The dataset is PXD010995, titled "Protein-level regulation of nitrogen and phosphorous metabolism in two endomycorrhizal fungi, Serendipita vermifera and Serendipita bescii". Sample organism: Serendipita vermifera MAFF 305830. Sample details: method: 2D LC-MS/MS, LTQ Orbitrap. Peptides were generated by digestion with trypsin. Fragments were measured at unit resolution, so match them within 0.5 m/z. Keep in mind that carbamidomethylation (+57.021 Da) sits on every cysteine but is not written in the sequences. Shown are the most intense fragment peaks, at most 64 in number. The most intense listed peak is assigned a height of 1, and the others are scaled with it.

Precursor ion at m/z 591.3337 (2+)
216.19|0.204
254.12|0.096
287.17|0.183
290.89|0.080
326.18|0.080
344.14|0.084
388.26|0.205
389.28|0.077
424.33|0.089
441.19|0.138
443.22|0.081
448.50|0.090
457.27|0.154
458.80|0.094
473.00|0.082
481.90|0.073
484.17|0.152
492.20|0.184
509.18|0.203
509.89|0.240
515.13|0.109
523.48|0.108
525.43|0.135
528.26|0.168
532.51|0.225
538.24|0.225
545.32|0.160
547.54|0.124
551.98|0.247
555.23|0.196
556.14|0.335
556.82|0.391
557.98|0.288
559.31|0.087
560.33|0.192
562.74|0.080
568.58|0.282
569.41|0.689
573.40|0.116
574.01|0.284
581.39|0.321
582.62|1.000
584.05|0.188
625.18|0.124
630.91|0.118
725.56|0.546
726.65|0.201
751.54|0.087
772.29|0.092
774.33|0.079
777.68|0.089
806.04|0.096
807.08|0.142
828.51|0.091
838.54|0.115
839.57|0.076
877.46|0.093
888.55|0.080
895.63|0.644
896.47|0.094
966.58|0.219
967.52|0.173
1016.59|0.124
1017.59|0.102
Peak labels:
523.48  y4
725.56  y6
838.54  y7
895.63  y8
448.50  y8²⁺
966.58  y9
216.19  b2
287.17  b3
344.14  b4
457.27  b5
326.18  b4-H2O
582.62  precursor-H2O²⁺
726.65  y6 isotope
839.57  y7 isotope
896.47  y8 isotope
967.52  y9 isotope
Top hit: TNAGLTTFTKK - 99%
Bonds covered: 5 of 10; Species: Serendipita vermifera; Precursor neutral mass: 1180.653 Da